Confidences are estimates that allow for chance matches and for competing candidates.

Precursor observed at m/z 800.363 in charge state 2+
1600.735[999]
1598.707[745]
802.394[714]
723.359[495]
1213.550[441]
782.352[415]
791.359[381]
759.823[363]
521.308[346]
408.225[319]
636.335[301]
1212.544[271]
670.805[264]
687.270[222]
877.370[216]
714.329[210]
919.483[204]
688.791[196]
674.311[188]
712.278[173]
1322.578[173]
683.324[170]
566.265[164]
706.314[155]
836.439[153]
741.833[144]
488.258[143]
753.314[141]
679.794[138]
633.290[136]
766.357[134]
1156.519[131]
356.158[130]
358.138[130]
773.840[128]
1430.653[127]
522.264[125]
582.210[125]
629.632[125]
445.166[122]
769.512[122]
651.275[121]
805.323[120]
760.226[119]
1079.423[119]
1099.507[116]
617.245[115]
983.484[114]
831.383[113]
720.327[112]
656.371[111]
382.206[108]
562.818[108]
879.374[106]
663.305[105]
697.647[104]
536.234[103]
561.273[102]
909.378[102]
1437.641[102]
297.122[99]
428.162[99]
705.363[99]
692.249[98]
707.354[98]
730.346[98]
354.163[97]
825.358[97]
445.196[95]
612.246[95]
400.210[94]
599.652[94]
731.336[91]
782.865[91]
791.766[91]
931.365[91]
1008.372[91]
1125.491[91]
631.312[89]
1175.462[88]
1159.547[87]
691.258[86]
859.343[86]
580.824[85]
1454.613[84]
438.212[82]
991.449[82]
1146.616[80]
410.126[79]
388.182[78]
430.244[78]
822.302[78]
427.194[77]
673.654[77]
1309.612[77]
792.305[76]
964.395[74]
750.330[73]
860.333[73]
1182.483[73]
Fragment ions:
| m/z | ion |
|---|---|
| 408.225 | y3 +FNK |
| 521.308 | y4 +L |
| 636.335 | y5 +D |
| 723.359 | y6 +S |
| 983.484 | y8 +LM(+15.99) |
| 1212.544 | y11 +GGD |
| 670.805 | y12^2 +Q |
| 714.329 | y13^2 +S |
| 388.182 | b4 |
| 445.196 | b5 +G |
| 617.245 | b7 +GD |
| 730.346 | b8 +L |
| 877.370 | b9 +M(+15.99) |
| 964.395 | b10 +S |
| 1079.423 | b11 +D |
| 705.363 | y6-H2O |
| 919.483 | y8-CH4SO |
| 427.194 | b5-H2O |
| 860.333 | b9-NH3 |
| 1322.578 | b13-NH3 |
| 791.359 | parent-H2O^2 |
| 358.138 | int QGGD |
Leading candidate: ATSQGGDLM(+15.99)SDLFNK
Certainty: very strong, 99%
Elemental formula: C66H106N18O26S
Calculated mass: 1598.7246 Da
Explained intensity: 27%
Backbone bonds with an ion: 10 of 14
From protein: WASH complex subunit 1 (WASHC1, A7Z063)
Protein positions: 405-419
Species: Bos taurus
Neutral mass: 1598.711 Da
Residues whose order the peaks leave open: A1-T2, G6-D7, F13-K15

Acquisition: The sample comes from Bos taurus. Conditions of this sample: material: pool of 4 embryos; time: 4-6 cell stage. Digestion was done with trypsin. The mass spectrometer was timsTOF.